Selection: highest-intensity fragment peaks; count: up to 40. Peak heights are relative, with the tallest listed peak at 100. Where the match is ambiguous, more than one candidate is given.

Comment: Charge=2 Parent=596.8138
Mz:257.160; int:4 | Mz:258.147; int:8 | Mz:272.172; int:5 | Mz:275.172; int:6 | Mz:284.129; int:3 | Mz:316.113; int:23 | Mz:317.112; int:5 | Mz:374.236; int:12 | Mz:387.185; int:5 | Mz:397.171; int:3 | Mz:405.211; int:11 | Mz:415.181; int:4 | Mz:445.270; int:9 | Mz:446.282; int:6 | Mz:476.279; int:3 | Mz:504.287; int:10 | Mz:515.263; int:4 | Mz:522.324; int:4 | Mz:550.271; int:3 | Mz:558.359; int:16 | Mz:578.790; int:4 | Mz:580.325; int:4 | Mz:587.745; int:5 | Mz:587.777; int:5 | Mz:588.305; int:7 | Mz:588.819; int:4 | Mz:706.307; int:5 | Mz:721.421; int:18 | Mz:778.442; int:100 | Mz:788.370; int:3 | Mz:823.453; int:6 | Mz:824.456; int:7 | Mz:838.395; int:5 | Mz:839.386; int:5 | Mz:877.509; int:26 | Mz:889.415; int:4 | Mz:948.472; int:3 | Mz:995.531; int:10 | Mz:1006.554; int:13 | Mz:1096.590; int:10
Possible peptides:
1. GEEVGYIAVQK, probability 99%
Modified residues: none
Molecular formula: C53H85N13O18
Calculated mass: 1191.6136 Da
Explained intensity: 68%
Bonds covered: 8 of 10
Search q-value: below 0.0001
Residues whose order the peaks leave open: G1-E2, Q10-K11
Fragment ions:
* 257.160 = y2-H2O
* 258.147 = y2-NH3
* 275.172 = y2
* 316.113 = b3
* 374.236 = y3
* 387.185 = a4
* 397.171 = b4-H2O
* 405.211 = internal GYIA
* 415.181 = b4
* 445.270 = y4
* 558.359 = y5
* 588.305 = prec-NH3²⁺
* 721.421 = y6
* 778.442 = y7
* 877.509 = y8
* 1006.554 = y9

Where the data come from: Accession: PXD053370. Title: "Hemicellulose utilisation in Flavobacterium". Source species: Flavobacterium sp. F52. Recorded for this sample: material: whole cells; medium: minimal A medium with glucose. Enzymatic digestion was performed using trypsin. The instrument used was Orbitrap Fusion.